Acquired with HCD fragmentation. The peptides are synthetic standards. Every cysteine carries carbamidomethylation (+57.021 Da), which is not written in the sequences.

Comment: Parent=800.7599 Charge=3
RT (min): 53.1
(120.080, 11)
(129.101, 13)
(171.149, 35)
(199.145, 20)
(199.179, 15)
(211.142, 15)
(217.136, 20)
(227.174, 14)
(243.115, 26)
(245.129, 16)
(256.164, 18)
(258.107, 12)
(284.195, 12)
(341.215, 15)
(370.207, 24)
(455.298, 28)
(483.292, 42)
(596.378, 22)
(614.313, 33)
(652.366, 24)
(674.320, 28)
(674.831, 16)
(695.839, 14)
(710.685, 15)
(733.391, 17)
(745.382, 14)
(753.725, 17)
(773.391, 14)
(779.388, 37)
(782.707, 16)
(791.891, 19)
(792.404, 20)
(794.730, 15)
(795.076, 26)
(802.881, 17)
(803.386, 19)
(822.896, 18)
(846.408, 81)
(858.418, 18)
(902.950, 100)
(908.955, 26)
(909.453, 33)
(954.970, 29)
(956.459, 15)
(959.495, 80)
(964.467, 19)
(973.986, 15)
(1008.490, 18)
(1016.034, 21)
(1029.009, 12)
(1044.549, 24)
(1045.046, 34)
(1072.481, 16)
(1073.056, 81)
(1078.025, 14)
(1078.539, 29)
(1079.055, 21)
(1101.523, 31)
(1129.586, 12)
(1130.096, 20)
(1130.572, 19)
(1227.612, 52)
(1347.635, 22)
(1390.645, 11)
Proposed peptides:
* AALGGLILSDVYPFSCKAVAGYK	0.99
Modified residues: only the fixed ones
Mass error: +0.8 ppm
Bonds covered: 12 of 22
Precursor neutral mass: 2399.258 Da
Matched peaks: 120.080 is imm(F), 129.101 is y1-H2O, 199.179 is int. LI-CO, 217.136 is int. PF-CO, 227.174 is int. LI, 245.129 is int. PF, 256.164 is b3, 284.195 is int. GLI, 341.215 is int. LGGL, 370.207 is b5, 455.298 is a6, 483.292 is b6, 596.378 is b7, 614.313 is y11(2+), 695.839 is y12(2+), 745.382 is y13(2+), 795.076 is parent-NH3(3+), 802.881 is y14(2+), 803.386 is y14(2+) M+1, 846.408 is y15(2+), 902.950 is y16(2+), 959.495 is y17(2+), 1016.034 is y18(2+), 1044.549 is y19(2+), 1045.046 is y19(2+) M+1, 1073.056 is y20(2+), 1129.586 is y21(2+), 1130.096 is y21(2+) M+1, 1130.572 is y10, 1227.612 is y11